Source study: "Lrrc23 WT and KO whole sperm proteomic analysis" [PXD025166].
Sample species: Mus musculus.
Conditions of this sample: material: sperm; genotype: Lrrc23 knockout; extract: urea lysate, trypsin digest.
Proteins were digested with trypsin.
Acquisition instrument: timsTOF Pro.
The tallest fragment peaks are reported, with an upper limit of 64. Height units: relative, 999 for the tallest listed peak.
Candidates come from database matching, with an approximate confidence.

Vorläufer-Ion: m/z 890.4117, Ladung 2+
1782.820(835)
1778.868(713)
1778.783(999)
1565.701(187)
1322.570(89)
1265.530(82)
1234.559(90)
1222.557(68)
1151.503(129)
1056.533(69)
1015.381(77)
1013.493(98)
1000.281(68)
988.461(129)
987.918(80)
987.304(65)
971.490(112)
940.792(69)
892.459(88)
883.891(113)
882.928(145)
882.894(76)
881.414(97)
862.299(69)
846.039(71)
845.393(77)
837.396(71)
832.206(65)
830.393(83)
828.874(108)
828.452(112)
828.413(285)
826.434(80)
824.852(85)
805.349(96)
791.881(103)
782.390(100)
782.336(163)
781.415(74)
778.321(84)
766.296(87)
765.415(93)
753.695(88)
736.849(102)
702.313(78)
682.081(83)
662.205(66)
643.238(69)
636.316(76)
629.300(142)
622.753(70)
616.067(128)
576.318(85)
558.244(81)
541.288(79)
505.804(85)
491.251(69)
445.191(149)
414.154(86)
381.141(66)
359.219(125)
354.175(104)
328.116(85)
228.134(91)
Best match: (+57.02)-IGC(+57.02)GIAYC(+57.02)PNQDNLK
Estimated confidence: 40%
Other contenders: none
Fragment matches:
| m/z | ion |
|---|---|
| 228.134 | b2 |
| 445.191 | b4 |
| 629.300 | b6 |
| 805.349 | y14^2 |
| 828.413 | y7 |
| 881.414 | precursor-18^2 |
| 988.461 | y8 |
| 1151.503 | y9 |
| 1222.557 | y10 |